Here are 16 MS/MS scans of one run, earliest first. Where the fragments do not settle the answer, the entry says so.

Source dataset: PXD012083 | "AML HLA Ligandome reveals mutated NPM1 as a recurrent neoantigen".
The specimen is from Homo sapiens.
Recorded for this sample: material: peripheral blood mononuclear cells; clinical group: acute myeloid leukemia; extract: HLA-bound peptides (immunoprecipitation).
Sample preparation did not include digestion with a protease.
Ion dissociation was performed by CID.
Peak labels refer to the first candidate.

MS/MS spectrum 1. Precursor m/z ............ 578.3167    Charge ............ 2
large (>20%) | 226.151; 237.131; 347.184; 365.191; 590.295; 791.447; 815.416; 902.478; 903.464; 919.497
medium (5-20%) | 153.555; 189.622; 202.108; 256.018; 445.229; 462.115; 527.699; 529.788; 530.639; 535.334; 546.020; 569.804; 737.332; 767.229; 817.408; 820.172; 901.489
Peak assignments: [(815.416, "b7"), (791.447, "y7"), (902.478, "y8-NH3"), (347.184, "b3-H2O"), (237.131, "b2"), (919.497, "y8"), (365.191, "b3"), (590.295, "b5"), (569.804, "p-NH3^2+")]
Leading candidate: HVQPQPQPKP
Confidence: 0.85
Runners-up: none of these - 0.15
Calculated monoisotopic mass: 1154.6196 Da
Error: -0.7 ppm
Intensity explained: 57%
Order not shown by the fragments: H1-V2, P4-Q5, P6-Q7, P8-P10

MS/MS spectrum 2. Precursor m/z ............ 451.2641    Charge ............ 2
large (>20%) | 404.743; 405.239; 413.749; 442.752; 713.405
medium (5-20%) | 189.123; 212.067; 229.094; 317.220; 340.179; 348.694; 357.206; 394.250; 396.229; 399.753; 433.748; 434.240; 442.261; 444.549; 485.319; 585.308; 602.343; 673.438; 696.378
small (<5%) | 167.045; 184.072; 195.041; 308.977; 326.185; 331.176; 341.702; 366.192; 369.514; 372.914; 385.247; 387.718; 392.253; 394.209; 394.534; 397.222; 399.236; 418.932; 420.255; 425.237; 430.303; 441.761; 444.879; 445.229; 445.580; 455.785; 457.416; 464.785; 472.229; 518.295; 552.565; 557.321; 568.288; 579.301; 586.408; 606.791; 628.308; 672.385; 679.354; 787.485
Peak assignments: [(413.749, "b7^2+"), (442.752, "p-NH3^2+"), (713.405, "b6"), (404.743, "b7-H2O^2+"), (405.239, "b7-NH3^2+"), (673.438, "y6"), (189.123, "y2"), (442.261, "p-H2O^2+"), (348.694, "b6-NH3^2+"), (696.378, "b6-NH3"), (394.250, "y7^2+"), (585.308, "b5"), (357.206, "b6^2+"), (229.094, "b2"), (485.319, "int(SRIK)"), (212.067, "b2-NH3"), (317.220, "y3"), (472.229, "b4"), (557.321, "a5"), (586.408, "y5"), (568.288, "b5-NH3"), (787.485, "y7"), (430.303, "y4")]
Leading candidate: NNSRIKLG
Confidence: 0.98
Calculated monoisotopic mass: 900.5141 Da
Error: -0.5 ppm
Intensity explained: 72%
Order not shown by the fragments: none

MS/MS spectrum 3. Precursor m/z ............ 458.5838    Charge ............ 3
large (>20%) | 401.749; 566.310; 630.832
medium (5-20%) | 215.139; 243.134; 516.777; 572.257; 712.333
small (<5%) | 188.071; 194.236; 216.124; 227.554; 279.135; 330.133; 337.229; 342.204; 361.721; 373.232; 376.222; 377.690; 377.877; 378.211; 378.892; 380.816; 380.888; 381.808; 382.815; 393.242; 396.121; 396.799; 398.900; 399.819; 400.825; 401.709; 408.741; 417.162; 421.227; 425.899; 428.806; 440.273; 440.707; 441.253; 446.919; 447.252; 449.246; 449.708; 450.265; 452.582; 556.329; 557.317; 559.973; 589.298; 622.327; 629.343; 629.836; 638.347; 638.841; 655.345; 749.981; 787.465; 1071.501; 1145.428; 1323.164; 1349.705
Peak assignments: [(566.310, "y9^2+"), (401.749, "y6^2+"), (630.832, "y10^2+"), (243.134, "b2"), (215.139, "a2"), (516.777, "y8^2+"), (572.257, "b5"), (452.582, "p-H2O^3+"), (337.229, "y5^2+"), (378.211, "y9^3+ iso1"), (377.877, "y9^3+"), (342.204, "b3")]
Leading candidate: IEVDDERKLRT
Confidence: 0.95
Calculated monoisotopic mass: 1372.7310 Da
Error: -1.1 ppm
Intensity explained: 66%
Order not shown by the fragments: R7-T11

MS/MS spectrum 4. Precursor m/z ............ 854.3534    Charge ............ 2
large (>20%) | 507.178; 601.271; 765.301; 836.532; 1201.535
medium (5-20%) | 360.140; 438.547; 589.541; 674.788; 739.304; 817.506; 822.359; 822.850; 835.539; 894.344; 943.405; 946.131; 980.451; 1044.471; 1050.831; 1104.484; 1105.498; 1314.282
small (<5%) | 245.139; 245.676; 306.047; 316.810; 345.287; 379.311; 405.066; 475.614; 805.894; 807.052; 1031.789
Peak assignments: [(1201.535, "y11"), (601.271, "y11^2+"), (765.301, "y7"), (507.178, "b4"), (822.359, "p-CH4SO^2+"), (943.405, "b8"), (894.344, "y8"), (674.788, "y12^2+"), (739.304, "y13^2+"), (1104.484, "y10"), (360.140, "b3")]
Leading candidate: TEEM(ox)PPLEGDDDTSR
Confidence: 0.90
Calculated monoisotopic mass: 1706.6941 Da
Error: -1.1 ppm
Intensity explained: 63%
Order not shown by the fragments: T1-E2, P6-L7, G9-R15

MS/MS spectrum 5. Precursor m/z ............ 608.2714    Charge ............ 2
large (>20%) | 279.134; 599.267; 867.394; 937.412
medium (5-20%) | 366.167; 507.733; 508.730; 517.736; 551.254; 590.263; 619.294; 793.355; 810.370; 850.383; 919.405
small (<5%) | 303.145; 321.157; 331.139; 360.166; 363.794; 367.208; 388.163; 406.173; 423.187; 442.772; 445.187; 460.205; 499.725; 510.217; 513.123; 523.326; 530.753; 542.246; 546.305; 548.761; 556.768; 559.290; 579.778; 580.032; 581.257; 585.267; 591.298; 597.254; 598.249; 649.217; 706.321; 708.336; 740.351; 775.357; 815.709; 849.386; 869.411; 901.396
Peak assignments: nothing assigned
Leading candidate: not identified
Seems to contain ions of: GGSFGGRSSGSPY/2 at m/z 608.27, with y2 279.134, y3 366.167, b5 406.173, y4 423.187, y5 510.217, y6 597.254, b7 619.294, b9 793.355, y8 810.370, b10 850.383, y9 867.394, b11 937.412

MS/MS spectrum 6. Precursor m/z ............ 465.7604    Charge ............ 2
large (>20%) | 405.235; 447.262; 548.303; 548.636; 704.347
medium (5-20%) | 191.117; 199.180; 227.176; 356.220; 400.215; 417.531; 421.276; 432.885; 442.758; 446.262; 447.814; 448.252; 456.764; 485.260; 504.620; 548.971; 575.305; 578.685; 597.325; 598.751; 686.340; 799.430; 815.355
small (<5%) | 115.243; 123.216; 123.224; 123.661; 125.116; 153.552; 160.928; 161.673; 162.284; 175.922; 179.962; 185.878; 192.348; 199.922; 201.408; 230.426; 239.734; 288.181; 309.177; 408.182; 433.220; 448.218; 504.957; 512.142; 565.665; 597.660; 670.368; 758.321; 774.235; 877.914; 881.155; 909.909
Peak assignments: [(704.347, "y6"), (227.176, "b2"), (199.180, "a2"), (575.305, "y5"), (686.340, "y6-H2O"), (446.262, "y4"), (356.220, "b3"), (400.215, "b7^2+"), (799.430, "b7"), (485.260, "b4")]
Leading candidate: ILEEGKEI
Confidence: 0.90
Calculated monoisotopic mass: 929.5070 Da
Error: -0.8 ppm
Intensity explained: 24%
Order not shown by the fragments: G5-E7

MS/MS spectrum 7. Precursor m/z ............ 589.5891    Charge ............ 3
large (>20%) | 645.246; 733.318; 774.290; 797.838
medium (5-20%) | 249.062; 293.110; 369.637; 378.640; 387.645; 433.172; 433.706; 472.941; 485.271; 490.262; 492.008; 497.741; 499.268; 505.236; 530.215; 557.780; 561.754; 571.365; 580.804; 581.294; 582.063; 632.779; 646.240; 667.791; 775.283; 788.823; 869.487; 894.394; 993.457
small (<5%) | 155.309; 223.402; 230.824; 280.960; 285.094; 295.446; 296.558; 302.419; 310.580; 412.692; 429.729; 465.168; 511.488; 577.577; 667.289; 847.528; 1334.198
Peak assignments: nothing assigned
Leading candidate: no confident match

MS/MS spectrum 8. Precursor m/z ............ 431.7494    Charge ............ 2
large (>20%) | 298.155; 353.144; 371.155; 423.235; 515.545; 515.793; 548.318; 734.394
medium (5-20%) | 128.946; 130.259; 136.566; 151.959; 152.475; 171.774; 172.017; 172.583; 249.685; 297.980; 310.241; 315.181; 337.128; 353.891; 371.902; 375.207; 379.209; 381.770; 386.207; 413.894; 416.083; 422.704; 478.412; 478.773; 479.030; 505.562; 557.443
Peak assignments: nothing assigned
Leading candidate: unassigned

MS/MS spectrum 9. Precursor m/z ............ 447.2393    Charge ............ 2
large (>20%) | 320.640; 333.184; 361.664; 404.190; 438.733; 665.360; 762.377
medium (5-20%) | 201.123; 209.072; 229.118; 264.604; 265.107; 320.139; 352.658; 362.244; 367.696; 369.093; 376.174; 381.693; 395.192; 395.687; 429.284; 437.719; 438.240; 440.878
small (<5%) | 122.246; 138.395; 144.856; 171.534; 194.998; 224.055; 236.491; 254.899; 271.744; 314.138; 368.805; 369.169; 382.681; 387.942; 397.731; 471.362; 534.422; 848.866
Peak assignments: nothing assigned
Leading candidate: no confident match

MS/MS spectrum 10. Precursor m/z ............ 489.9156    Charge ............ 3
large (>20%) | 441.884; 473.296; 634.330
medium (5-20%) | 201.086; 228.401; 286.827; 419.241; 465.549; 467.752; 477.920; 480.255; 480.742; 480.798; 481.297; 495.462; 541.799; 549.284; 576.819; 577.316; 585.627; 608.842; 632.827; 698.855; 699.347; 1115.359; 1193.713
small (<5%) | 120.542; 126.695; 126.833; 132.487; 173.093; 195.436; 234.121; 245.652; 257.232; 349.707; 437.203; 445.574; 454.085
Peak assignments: nothing assigned
Leading candidate: none found

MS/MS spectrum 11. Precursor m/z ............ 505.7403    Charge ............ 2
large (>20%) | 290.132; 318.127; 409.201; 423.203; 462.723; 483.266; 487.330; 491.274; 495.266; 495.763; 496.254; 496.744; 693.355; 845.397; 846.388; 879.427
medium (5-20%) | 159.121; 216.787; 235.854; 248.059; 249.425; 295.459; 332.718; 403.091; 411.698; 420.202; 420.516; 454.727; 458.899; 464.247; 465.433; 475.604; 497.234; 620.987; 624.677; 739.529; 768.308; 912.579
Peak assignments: nothing assigned
Leading candidate: no confident match

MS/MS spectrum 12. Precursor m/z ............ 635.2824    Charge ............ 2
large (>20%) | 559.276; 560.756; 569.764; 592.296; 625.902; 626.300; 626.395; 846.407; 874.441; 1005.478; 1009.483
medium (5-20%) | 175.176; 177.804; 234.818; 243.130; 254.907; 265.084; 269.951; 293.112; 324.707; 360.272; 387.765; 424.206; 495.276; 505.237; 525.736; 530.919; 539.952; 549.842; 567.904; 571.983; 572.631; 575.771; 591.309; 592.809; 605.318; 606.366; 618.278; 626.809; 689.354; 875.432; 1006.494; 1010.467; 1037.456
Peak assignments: nothing assigned
Leading candidate: no confident match

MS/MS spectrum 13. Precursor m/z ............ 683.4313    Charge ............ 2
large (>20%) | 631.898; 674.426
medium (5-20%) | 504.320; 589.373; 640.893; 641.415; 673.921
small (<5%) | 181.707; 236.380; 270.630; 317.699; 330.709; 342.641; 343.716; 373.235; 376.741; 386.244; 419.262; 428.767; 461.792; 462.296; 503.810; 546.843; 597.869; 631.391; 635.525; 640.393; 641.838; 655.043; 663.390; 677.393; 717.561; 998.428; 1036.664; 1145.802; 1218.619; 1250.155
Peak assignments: nothing assigned
Leading candidate: unidentified

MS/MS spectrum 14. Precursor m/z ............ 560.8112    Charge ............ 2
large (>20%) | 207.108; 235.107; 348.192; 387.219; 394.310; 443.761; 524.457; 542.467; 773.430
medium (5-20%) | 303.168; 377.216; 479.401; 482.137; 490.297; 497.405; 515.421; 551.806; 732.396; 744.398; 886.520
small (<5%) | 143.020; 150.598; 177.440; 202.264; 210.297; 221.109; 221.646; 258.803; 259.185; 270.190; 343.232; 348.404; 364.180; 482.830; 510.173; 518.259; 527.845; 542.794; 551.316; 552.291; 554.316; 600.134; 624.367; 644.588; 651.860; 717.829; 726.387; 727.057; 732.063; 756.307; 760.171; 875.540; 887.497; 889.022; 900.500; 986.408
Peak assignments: [(773.430, "y6"), (387.219, "y6^2+"), (348.192, "b3"), (443.761, "y7^2+"), (235.107, "b2"), (377.216, "y3"), (886.520, "y7"), (551.806, "p-H2O^2+"), (490.297, "y4"), (744.398, "b6"), (900.500, "b7"), (726.387, "b6-H2O"), (270.190, "int(IR)"), (552.291, "p-NH3^2+"), (221.109, "y2")]
Leading candidate: SFLPWIRTT
Confidence: 0.90
Calculated monoisotopic mass: 1119.6077 Da
Error: +0.1 ppm
Intensity explained: 53%
Order not shown by the fragments: S1-F2, P4-W5

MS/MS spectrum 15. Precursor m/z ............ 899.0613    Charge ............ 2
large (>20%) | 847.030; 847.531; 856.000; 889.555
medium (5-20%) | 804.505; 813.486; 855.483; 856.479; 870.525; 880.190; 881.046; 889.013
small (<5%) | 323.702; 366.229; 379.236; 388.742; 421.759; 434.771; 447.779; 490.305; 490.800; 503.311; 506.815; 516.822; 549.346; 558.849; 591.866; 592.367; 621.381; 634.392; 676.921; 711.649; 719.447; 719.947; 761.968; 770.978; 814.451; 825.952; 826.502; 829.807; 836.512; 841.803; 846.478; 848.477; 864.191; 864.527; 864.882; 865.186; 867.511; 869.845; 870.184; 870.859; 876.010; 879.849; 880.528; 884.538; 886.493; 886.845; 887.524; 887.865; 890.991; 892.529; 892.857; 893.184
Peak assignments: nothing assigned
Leading candidate: not identified

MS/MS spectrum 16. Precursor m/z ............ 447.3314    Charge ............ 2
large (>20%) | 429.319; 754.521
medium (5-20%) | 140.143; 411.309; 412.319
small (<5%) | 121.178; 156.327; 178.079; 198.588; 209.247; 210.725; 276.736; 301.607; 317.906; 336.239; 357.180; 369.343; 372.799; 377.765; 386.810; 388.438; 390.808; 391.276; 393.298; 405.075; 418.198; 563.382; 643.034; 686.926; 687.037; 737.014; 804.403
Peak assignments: nothing assigned
Leading candidate: none found